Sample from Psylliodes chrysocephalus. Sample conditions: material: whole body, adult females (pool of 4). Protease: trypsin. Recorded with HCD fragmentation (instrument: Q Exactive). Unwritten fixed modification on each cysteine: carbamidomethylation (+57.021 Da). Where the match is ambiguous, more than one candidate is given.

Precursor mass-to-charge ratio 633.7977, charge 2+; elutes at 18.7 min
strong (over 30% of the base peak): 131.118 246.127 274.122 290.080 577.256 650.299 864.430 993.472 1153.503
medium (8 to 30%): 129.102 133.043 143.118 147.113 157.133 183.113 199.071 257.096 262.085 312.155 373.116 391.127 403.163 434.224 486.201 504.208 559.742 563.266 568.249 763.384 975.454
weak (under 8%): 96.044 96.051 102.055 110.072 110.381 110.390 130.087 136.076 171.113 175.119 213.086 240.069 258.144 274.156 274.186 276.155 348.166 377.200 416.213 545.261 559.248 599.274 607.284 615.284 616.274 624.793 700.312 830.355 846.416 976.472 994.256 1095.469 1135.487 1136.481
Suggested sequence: ICETLSEGTEK
How sure: 0.99
Chemical formula: C51H87N13O22S
Precursor error: -0.1 ppm
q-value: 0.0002
From protein: Glycogenin (PSYICH_LOCUS4187, A0A9P0CGW5)
Location: 472-482
Species: Psylliodes chrysocephalus
Order not shown by the fragments: none
Annotation: 147.113 (y_1), 276.155 (y_2), 377.200 (y_3), 434.224 (y_4), 563.266 (y_5), 650.299 (y_6), 763.384 (y_7), 864.430 (y_8), 993.472 (y_9), 1153.503 (y_10), 577.256 (y_10^2), 274.122 (b_2), 403.163 (b_3), 504.208 (b_4), 129.102 (y_1-18), 130.087 (y_1-17), 258.144 (y_2-18), 416.213 (y_4-18), 545.261 (y_5-18), 846.416 (y_8-18), 975.454 (y_9-18), 1135.487 (y_10-18), 1136.481 (y_10-17), 568.249 (y_10-18^2), 486.201 (b_4-18), 246.127 (a_2), 624.793 (precursor-18^2), 262.085 (int(CE-28)), 290.080 (int(CE)), 373.116 (int(CET-18)), 391.127 (int(CET)), 102.055 (immonium E), 133.043 (immonium C(cam))